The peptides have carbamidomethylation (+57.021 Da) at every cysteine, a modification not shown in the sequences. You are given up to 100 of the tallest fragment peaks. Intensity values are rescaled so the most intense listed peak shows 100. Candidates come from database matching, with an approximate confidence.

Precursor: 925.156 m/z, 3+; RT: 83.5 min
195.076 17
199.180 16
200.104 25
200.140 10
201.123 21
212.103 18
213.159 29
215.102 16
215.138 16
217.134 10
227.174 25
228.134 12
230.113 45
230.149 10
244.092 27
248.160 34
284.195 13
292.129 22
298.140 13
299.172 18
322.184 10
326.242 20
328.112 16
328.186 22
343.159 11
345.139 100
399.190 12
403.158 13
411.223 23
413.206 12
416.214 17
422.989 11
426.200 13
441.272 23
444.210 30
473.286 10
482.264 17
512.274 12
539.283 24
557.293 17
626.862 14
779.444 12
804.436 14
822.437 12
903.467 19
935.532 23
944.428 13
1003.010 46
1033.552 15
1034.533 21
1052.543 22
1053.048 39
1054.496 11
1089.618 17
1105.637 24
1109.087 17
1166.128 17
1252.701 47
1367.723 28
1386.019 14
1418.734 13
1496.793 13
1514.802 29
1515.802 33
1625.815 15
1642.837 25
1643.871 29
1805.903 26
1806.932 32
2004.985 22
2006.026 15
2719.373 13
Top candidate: TQDVLLVAQYQFDFGLRPSIAYTK (confidence 99%)
PTMs: none
Explained intensity: 72%
Bonds covered: 16 of 23
Organism: Escherichia coli
Explained peaks: 199.18 -> int LL-CO; 200.10 -> int AQ; 201.12 -> int SI; 212.10 -> b2-H2O+; 213.16 -> int VL; 215.10 -> int DV; 227.17 -> int LL; 230.11 -> b2+; 230.15 -> y2-H2O+; 244.09 -> int QD; 248.16 -> y2+; 284.20 -> int LVA; 292.13 -> int QY; 299.17 -> int VAQ; 326.24 -> int VLL; 328.11 -> b3-NH3+; 328.19 -> int DVL; 343.16 -> int QDV; 345.14 -> b3+; 411.22 -> y3+; 416.21 -> a4+; 426.20 -> b4-H2O+; 441.27 -> int DVLL; 444.21 -> b4+; 482.26 -> y4+; 539.28 -> b5-H2O+; 557.29 -> b5+; 626.86 -> y11++; 903.47 -> y15++; 935.53 -> y8+; 1003.01 -> y17++; 1052.54 -> y18++; 1053.05 -> y18++ isotope; 1105.64 -> y10+; 1109.09 -> y19++; 1252.70 -> y11+; 1367.72 -> y12+; 1496.79 -> y13-H2O+; 1514.80 -> y13+; 1515.80 -> y13+ isotope; 1625.82 -> y14-NH3+; 1642.84 -> y14+; 1805.90 -> y15+

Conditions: The sample analysed here came from Escherichia coli. Protease for the digest: trypsin. Recorded with HCD fragmentation (instrument: Q Exactive).